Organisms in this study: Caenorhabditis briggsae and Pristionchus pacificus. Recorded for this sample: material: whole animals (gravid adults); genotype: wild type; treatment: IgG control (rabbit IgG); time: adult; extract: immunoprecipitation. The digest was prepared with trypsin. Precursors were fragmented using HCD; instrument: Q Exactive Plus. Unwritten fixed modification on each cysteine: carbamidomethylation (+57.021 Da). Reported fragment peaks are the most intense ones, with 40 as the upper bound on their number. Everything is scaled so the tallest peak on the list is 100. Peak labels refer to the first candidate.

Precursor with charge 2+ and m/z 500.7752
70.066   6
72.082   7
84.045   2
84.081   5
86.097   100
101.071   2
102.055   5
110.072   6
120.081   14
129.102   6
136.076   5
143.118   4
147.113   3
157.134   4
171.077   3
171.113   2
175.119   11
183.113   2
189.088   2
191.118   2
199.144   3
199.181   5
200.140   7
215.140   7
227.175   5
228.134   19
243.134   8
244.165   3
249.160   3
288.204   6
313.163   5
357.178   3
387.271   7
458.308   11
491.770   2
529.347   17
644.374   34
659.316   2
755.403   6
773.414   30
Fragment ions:
175.119,y1 +R
288.204,y2 +I
387.271,y3 +V
458.308,y4 +A
529.347,y5 +A
644.374,y6 +D
773.414,y7 +E
228.134,b3 +GGL
357.178,b4 +E
755.403,y7-H2O
200.140,a3
491.770,parent-H2O++
143.118,internal GL-CO
171.113,internal GL
215.140,internal LE-CO
243.134,internal LE
72.082,imm. V
84.045,imm. E-H2O
86.097,imm. L/I
102.055,imm. E
Putative peptide: GGLEDAAVIR
P(correct): 99%
Could also be: none
Modified residues: none
Chemical formula: C42H73N13O15
Theoretical neutral mass: 999.5349 Da
Intensity explained: 77%
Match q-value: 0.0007
Species: Pristionchus pacificus
Neutral mass: 999.536 Da